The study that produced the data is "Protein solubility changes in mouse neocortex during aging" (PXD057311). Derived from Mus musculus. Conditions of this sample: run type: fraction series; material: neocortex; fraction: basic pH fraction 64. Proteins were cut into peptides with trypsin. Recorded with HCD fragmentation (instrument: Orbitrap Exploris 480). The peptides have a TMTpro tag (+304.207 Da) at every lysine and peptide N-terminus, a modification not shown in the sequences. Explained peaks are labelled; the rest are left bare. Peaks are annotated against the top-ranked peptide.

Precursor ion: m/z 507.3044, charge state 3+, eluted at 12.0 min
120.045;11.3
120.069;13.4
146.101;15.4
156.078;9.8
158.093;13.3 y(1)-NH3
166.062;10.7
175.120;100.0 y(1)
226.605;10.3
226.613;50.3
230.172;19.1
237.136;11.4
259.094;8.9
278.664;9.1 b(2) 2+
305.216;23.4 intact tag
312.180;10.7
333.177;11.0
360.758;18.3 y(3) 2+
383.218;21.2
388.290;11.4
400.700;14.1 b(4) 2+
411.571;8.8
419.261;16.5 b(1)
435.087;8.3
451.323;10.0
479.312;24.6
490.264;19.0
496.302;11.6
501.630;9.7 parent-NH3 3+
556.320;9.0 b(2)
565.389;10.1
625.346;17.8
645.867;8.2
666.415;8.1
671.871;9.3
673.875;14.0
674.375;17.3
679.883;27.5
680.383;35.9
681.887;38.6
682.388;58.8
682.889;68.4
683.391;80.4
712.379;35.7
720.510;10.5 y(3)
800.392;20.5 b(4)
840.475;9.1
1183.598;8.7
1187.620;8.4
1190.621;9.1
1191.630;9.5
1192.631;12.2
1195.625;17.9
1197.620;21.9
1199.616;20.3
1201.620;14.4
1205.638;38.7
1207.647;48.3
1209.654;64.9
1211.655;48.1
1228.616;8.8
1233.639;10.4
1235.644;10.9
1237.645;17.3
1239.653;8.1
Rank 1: NHEDKIR [leaning]; or NHDEKLR [doubtful]